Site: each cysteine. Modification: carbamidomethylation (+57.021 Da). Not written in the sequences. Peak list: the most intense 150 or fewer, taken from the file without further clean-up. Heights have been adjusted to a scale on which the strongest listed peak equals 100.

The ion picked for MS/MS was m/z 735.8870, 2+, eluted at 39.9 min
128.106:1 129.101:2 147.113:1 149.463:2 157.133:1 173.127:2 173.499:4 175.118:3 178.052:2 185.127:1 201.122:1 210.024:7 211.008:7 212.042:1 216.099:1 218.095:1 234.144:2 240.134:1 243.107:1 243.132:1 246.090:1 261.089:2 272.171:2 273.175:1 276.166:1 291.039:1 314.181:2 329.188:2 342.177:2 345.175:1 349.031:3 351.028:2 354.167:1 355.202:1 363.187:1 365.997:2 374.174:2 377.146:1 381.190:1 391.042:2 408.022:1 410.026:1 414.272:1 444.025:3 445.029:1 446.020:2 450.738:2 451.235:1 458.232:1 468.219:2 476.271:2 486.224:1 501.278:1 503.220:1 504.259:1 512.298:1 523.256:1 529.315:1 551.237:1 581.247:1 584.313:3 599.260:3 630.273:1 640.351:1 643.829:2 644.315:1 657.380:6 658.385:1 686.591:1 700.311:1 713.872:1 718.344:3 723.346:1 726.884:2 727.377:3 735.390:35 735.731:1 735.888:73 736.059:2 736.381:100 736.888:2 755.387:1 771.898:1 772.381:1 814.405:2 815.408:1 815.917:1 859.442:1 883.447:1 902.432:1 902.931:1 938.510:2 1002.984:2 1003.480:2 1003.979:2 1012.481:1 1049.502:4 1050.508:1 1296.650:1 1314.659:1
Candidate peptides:
1. AISGLEQDQPTRR	0.99
Formula: C60H103N21O22
Matched intensity: 30%
Backbone bonds with an ion: 6 of 12
Protein match: Zinc finger protein ZPR1 (Zpr1, Q62384)
Order not shown by the fragments: A1-I2, S3-G4, L5-E6, Q7-D8, P10-R12
Peaks accounted for: {"157.13": "a2", "175.12": "y1", "185.13": "b2", "329.19": "b4", "450.74": "y7^2", "451.24": "y7^2 13C", "486.22": "LEQD internal", "512.30": "y4-NH3", "529.32": "y4", "640.35": "y5-NH3", "643.83": "y11^2", "657.38": "y5", "658.39": "y5 13C", "726.88": "precursor-H2O^2", "727.38": "precursor-NH3^2", "735.89": "precursor^2", "755.39": "y6-NH3", "814.41": "b8", "815.41": "b8 13C", "883.45": "y7-NH3", "1012.48": "y8-NH3", "1296.65": "b12"}

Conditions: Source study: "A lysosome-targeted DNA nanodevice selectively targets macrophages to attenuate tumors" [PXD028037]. The sample is from Mus musculus. The study asks why tumor-associated macrophages cross-present antigens poorly, linking this to hyperactive lysosomal cysteine protease activity, and tests a lysosome-targeted DNA nanodevice (E64-DNA) that inhibits these proteases in mouse tumor models. Proteomics compared whole-cell lysates of M1 and M2 bone marrow-derived macrophages and sorted M1-like and M2-like tumor-associated macrophages. Enzymatic digestion was performed using trypsin. The peptide ions were fragmented by HCD; the mass spectrometer was Orbitrap Fusion Lumos.